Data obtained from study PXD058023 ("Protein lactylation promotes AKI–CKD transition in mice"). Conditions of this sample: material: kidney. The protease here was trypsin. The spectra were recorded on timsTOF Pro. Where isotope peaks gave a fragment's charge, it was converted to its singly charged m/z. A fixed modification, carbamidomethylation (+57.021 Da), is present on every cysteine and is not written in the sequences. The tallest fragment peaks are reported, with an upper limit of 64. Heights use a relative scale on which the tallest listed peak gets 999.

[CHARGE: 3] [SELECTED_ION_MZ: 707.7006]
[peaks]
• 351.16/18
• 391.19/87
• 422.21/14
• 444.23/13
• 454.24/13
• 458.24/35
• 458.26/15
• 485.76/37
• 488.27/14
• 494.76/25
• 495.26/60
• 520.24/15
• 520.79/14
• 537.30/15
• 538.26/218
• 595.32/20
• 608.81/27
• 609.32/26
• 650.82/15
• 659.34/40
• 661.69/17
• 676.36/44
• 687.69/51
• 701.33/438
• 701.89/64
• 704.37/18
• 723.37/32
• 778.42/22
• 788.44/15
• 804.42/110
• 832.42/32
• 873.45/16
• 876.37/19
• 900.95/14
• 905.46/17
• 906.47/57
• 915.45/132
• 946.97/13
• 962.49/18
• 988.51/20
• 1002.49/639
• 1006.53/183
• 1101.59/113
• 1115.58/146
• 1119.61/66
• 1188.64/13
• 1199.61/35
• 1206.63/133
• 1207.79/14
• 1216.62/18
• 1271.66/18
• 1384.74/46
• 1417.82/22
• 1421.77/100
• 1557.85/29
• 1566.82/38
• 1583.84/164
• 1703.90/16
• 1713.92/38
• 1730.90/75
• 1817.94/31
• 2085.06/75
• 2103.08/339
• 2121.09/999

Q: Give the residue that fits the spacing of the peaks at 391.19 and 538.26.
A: The gap is 147.07, which matches phenylalanine (F), residue mass 147.07.

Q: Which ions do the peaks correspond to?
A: {"y3": 391.19, "y4": 538.26, "y5": 701.33, "y5++": 351.16, "y6": 915.45, "y6++": 458.24, "y7": 1002.49, "y8": 1115.58, "y9": 1216.62, "y9++": 608.81, "y10++": 659.34, "y11++": 723.37, "y13++": 832.42, "b4": 458.26, "b6": 676.36, "b7": 804.42, "b8": 905.46, "b9": 1006.53, "b10": 1119.61, "b11": 1206.63, "b13": 1583.84, "b14": 1730.90, "b15": 1817.94, "y4-H2O": 520.24, "y9-NH3": 1199.61, "y10-NH3++": 650.82, "b8-H2O++": 444.23, "b9-H2O": 988.51, "b9-H2O++": 494.76, "b10-H2O": 1101.59, "b11-H2O": 1188.64, "b12-H2O++": 701.89, "b13-NH3": 1566.82, "b15-NH3++": 900.95, "precursor": 2121.09}

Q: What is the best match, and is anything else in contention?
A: {"TKVEAFQTTISK(hib)YFSER": "high"}

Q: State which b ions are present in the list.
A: b4, b6, b7, b8, b9, b10, b11, b13, b14 and b15.